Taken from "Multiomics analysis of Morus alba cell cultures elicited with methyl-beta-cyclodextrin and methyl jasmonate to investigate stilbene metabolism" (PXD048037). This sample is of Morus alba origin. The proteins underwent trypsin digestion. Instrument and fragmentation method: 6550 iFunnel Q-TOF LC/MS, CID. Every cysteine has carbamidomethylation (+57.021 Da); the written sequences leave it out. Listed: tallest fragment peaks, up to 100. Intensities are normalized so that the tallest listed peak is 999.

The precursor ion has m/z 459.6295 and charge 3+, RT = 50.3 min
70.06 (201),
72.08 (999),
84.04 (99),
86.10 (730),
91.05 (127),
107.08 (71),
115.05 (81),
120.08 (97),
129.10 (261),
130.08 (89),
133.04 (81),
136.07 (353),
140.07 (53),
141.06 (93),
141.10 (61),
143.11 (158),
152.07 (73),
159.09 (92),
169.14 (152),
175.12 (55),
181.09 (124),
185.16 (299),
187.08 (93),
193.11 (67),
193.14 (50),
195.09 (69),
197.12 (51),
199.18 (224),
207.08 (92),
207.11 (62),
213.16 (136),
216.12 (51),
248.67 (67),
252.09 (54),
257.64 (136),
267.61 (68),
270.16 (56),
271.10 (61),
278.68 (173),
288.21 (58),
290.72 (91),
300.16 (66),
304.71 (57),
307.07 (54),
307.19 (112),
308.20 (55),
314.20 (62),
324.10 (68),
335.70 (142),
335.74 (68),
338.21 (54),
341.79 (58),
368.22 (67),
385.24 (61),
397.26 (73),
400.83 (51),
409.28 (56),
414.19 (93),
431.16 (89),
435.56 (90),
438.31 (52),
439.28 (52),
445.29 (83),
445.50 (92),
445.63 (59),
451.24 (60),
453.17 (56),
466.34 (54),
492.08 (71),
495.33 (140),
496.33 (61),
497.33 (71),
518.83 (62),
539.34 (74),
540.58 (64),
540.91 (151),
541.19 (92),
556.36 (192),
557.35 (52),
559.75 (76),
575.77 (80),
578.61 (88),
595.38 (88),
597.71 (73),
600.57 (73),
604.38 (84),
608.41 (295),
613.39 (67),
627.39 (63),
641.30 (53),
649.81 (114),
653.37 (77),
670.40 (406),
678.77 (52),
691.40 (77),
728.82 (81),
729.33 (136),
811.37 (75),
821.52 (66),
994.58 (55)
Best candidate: AVKPVLVGGPK[+43.0058]LR
Chance of being right: 0.90
Modifications: carbamylation on K11
Precursor mass error: +0.2 ppm
Intensity explained: 37%
From protein: pyruvate decarboxylase (L484_012030, W9QRW2)
Protein positions: 252-264
Stretches of unproven order: A1-V5, P10-K11
Interpreted peaks:
* 175.12 = y1+ +R
* 288.21 = y2+ +L
* 556.36 = y4+ +PK[+43.0058]
* 278.68 = y4++
* 613.39 = y5+ +G
* 307.19 = y5++
* 670.40 = y6+ +G
* 335.70 = y6++
* 385.24 = y7++ +V
* 495.33 = b5+
* 608.41 = b6+ +L
* 304.71 = b6++
* 821.52 = b9+ +VGG
* 270.16 = y4-NH3++
* 653.37 = y6-NH3+
* 595.38 = y11-NH3++
* 141.10 = b3-H2O++
* 409.28 = internal PVLV
* 438.31 = internal KPVL
* 70.06 = immonium P
* 72.08 = immonium V
* 86.10 = immonium L/I